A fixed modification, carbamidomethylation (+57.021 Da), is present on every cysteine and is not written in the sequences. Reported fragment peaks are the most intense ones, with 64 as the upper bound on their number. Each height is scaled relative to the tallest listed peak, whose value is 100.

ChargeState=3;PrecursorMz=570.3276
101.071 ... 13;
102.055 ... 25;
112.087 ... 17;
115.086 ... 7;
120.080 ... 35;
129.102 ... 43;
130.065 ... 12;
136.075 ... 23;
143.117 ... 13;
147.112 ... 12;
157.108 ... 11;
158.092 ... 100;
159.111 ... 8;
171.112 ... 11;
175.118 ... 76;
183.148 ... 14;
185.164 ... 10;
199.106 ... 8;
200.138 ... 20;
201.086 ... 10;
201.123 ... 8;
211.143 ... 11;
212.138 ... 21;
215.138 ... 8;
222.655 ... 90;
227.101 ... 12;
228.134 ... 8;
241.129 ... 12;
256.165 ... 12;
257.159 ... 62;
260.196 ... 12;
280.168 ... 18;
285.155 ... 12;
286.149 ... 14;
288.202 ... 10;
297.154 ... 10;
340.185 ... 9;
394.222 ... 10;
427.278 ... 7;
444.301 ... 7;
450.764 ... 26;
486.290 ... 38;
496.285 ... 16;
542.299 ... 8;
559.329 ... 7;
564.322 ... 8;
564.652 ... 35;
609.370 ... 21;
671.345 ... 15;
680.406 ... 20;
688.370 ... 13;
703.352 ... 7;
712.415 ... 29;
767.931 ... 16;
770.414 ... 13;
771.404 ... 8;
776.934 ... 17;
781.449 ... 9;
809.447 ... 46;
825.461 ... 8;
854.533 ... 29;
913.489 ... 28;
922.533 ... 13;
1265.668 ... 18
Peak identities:
mz,ion
175.12,y1 +R
444.30,y3 +IR
222.66,y3(2+)
559.33,y4 +D
280.17,y4(2+)
688.37,y5 +E
394.22,y6(2+) +V
450.76,y7(2+) +L
712.42,y12(2+)
776.93,y13(2+) +E
286.15,b2 +RE
496.29,b4 +PL
609.37,b5 +L
680.41,b6 +A
809.45,b7 +E
922.53,b8 +L
1265.67,b11 +VED
767.93,b13(2+) +IR
157.11,y1-18
158.09,y1-17
427.28,y3-17
542.30,y4-17
671.35,y5-17
770.41,y6-17
781.45,a7
564.32,precursor-18(3+)
564.65,precursor-17(3+)
183.15,internal PL-28
199.11,internal EP-28
201.09,internal AE
211.14,internal PL
227.10,internal EP
340.19,internal EPL
102.06,Imm-E
112.09,Imm-R-17
Best match: REPLLAELVEDIRR (very strong)
Molecular formula: C74H129N23O23; Calculated mass: 1707.9632 Da; Error: -1.3 ppm; Share of listed intensity explained: 61%; Measured neutral mass: 1707.961 Da; Residues whose order the peaks leave open: P3-L4, I12-R13

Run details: Peptides were generated by digestion with trypsin. These are HCD spectra acquired on Q Exactive HF.